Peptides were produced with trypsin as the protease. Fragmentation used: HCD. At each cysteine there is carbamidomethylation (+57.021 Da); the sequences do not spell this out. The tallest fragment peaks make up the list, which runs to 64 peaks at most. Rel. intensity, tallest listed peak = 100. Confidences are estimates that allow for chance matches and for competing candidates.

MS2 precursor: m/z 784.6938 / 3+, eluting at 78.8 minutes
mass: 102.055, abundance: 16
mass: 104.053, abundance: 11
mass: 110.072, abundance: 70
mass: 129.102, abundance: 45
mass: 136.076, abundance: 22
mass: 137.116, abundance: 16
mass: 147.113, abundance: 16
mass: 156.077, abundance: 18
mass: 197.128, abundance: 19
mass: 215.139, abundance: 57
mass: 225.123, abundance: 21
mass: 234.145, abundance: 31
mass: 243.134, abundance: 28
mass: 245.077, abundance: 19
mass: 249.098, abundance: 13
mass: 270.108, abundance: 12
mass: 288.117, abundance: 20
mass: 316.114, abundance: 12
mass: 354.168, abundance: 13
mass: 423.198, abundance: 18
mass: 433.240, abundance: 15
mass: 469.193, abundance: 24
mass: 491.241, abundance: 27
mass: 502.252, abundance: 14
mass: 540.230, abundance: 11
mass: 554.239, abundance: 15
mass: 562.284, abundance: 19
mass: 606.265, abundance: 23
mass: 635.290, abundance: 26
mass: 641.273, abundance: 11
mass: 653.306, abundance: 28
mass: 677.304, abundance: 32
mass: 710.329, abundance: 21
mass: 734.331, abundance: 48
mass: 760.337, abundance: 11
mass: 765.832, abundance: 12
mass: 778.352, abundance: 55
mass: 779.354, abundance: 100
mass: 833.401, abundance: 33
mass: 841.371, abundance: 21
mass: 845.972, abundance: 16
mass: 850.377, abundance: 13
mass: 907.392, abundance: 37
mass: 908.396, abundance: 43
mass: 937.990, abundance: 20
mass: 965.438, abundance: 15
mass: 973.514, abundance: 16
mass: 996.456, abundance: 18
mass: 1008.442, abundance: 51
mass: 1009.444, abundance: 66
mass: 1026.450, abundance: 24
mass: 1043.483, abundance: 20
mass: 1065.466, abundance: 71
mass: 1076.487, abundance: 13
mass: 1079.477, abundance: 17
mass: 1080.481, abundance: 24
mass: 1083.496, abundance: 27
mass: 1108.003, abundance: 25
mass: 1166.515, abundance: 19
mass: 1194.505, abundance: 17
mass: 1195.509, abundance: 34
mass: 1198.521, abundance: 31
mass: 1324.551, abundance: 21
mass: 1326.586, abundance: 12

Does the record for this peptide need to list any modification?
Yes, list deamidation on Q2.

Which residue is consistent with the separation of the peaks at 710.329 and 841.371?
Difference 131.042, in line with methionine (M) (residue mass 131.040).

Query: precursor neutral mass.
In daltons, 2351.060, from (m/z − 1.00728) × 3.

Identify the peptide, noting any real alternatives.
{"HQ(+0.98)GVMVGMGQKDSYVGDEAQSK": 0.99}

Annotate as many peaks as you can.
102.055: imm(E), 104.053: imm(M), 110.072: imm(H), 129.102: y1-H2O, 136.076: imm(Y), 147.113: y1, 234.145: y2, 245.077: DE internal, 249.098: b2-H2O, 316.114: DEA internal, 423.198: b4, 433.240: y4, 554.239: b5, 562.284: y5, 635.290: b12^2, 653.306: b6, 677.304: y6, 710.329: b7, 734.331: y7, 760.337: b14^2, 833.401: y8, 841.371: b8, 850.377: y16^2, 965.438: y18^2, 996.456: y9, 1008.442: b10-H2O, 1026.450: b10, 1043.483: y20^2, 1083.496: y10, 1108.003: y21^2, 1198.521: y11

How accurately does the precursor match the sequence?
The computed m/z is 784.6913; the error is therefore +3.1 ppm.